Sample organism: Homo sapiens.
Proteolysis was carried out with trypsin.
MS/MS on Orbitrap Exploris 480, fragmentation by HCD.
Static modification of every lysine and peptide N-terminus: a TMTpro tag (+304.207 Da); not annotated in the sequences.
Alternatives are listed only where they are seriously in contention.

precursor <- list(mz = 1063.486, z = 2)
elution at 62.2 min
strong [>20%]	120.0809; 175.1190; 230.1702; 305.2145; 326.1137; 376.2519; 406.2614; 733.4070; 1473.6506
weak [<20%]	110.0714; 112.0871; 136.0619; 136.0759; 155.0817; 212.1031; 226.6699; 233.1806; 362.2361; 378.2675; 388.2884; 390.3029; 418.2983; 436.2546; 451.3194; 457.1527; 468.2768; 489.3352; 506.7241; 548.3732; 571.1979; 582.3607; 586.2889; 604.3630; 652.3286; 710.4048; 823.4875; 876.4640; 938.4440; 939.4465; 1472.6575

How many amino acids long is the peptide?
Its length is 16 residues.

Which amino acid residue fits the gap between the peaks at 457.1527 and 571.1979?
Difference 114.0452, in line with asparagine (N) (residue mass 114.0429).

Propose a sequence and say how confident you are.
AIDEPSFSVAYANMC[Trioxidation]R
Match probability: 90%

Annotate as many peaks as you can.
112.0871: immonium R-17
120.0809: immonium F
136.0759: immonium Y
175.1190: y1
305.2145: cleaved tag
326.1137: y2
376.2519: b1
457.1527: y3
489.3352: b2
571.1979: y4
604.3630: b3
733.4070: b4